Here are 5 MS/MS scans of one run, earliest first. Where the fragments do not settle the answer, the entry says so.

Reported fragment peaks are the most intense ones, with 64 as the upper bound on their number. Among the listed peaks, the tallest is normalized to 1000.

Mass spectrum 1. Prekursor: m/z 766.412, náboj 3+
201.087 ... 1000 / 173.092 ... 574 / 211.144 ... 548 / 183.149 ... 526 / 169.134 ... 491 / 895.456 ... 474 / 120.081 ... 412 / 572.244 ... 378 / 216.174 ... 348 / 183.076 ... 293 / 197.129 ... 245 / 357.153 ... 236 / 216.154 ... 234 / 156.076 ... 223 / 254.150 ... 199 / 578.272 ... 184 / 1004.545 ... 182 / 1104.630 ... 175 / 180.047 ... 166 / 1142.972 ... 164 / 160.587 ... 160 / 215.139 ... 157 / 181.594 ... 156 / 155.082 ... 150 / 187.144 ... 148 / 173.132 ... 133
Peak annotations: y1+ +H 156.076 | y3+ +SN 357.153 | y5+ +SQ 572.244 | y8+ +PLL 895.456 | b2+ +EA 201.087 | b2-H2O+ 183.076 | a2+ 173.092
Best candidate: EAVPVVGGHSGVTIVPLLSQSNH (confidence 0.60)

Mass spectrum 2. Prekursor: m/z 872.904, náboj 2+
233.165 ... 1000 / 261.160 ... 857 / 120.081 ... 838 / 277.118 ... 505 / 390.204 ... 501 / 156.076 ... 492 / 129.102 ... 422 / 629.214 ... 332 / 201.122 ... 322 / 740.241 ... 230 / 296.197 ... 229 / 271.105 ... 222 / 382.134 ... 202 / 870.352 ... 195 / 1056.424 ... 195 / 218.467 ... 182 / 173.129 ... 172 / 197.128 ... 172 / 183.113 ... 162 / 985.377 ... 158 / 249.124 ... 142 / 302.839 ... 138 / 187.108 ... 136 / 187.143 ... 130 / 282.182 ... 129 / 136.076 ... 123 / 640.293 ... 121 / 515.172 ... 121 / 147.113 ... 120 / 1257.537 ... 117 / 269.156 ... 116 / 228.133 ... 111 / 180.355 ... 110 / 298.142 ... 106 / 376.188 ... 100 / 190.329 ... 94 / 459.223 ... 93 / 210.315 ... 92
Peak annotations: y1+ +H 156.076 | y2+ +D 271.105 | y4+ +DE 515.172 | y5+ +N 629.214 | y7+ +LQ 870.352 | y8+ +D 985.377 | y9+ +A 1056.424 | b2+ +IF 261.160 | b3+ +E 390.204 | y3-H2O+ 382.134 | y6-NH3+ 740.241 | a2+ 233.165 | internal-SL-CO 173.129 | internal-SL-H2O 183.113 | internal-VS 187.108 | internal-SL 201.122 | internal-FE-CO 249.124 | internal-FE 277.118 | internal-FEV 376.188 | immonium F 120.081
Best candidate: IFEVSLADLQNDEDH (confidence 0.99)
Elemental formula: C75H113N19O29; Intensity explained: 73%

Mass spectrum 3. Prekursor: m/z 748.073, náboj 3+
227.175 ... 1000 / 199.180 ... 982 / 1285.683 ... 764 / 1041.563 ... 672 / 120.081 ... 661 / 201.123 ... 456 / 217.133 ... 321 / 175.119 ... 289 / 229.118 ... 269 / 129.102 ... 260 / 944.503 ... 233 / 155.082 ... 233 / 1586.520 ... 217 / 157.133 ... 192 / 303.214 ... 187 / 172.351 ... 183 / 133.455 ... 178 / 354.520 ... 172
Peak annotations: y1+ +R 175.119 | y2+ +K 303.214 | y8+ 944.503 | y9+ +P 1041.563 | y11+ +PF 1285.683 | b2+ +IL 227.175 | a2+ 199.180 | internal-PG 155.082 | internal-ID-CO 201.123 | internal-ID 229.118 | immonium F 120.081
Best candidate: ILIATGSEATPFPGLNIDEKR (confidence 0.90)
Elemental formula: C100H164N26O32; Intensity explained: 79%

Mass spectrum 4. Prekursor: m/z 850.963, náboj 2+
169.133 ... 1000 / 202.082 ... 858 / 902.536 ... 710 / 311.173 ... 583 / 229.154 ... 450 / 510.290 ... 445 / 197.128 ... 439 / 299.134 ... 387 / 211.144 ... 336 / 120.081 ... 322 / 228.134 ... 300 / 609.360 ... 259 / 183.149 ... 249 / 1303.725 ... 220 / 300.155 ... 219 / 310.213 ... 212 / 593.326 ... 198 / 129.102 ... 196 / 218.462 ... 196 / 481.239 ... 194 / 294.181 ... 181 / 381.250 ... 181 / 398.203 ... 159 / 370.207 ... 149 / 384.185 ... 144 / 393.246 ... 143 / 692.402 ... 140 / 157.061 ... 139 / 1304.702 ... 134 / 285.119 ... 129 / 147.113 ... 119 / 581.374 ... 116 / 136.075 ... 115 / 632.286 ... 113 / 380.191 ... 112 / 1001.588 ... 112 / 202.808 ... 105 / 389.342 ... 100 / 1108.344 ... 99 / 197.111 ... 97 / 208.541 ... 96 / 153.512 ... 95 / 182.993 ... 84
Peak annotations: y1+ +K 147.113 | y2+ +F 294.181 | y3+ +V 393.246 | y5+ +AE 593.326 | y6+ +V 692.402 | y8+ +PI 902.536 | y9+ +V 1001.588 | y12+ +NST 1303.725 | b2+ +SN 202.082 | b3+ +P 299.134 | b4+ +V 398.203 | y1-H2O+ 129.102 | b4-H2O+ 380.191 | a4+ 370.207 | internal-VAE 300.155 | internal-VPI 310.213 | internal-NPV 311.173 | internal-PIVA 381.250 | internal-PIVAE 510.290 | internal-PIVAEV 609.360 | immonium F 120.081
Best candidate: SNPVNSTVPIVAEVFK (confidence 0.99)
Elemental formula: C77H125N19O24; Intensity explained: 56%

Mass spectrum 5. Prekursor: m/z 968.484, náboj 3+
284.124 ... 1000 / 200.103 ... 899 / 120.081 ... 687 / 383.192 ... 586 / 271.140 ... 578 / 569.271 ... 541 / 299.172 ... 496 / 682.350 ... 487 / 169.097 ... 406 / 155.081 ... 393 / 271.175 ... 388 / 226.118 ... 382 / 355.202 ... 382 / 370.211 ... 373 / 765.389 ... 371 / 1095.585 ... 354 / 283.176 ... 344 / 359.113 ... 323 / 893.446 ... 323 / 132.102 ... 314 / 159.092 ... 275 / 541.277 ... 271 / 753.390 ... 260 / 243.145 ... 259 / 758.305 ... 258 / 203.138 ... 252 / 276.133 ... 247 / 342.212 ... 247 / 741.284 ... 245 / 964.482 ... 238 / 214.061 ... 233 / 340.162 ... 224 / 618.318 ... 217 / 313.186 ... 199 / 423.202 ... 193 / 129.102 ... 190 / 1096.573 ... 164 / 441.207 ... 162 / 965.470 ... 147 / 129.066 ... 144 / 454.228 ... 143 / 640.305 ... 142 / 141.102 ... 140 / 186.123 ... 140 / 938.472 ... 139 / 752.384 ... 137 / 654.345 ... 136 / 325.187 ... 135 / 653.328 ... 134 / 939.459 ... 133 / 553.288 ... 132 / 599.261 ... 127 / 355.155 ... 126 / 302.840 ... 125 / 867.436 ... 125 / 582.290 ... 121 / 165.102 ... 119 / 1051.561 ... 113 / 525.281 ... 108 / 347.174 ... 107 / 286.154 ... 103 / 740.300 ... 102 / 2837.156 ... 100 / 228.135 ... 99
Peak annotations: y1+ +L 132.102 | y2+ +A 203.138 | y10+ 1095.585 | b2+ +AG 129.066 | b3+ +A 200.103 | b4+ +V 299.172 | b5+ +A 370.211 | b8+ +PAD 653.328 | b10+ +VW 938.472 | b11+ +I 1051.561 | y3-H2O+ 313.186 | a4+ 271.175 | a5+ 342.212 | internal-PAG 226.118 | internal-GAV 228.135 | internal-PGK 283.176 | internal-PAD 284.124 | internal-PAGN 340.162 | internal-FQA 347.174 | internal-PADV 383.192 | internal-FFQ 423.202 | internal-PAGNT 441.207 | internal-PADVW 569.271 | immonium F 120.081 | immonium W 159.092
Best candidate: AGAVAPADVWIPAGNTGMEPGKTSFFQAL (confidence 0.90)
Elemental formula: C132H199N33O39S; Intensity explained: 51%

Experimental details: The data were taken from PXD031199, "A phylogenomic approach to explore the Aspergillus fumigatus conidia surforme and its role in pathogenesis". Trypsin shaving of 1e9 conidia for 5 min at 37 C, filtered, acidified, dried; nanoLC (C18, 90 min gradient) on Q Exactive HF, Top15 DDA, positive mode. Conditions of this sample: material: conidial surface peptides (trypsin shaving); medium: potato dextrose agar. The sample was digested using trypsin. Mass spectrometer used: Q Exactive HF.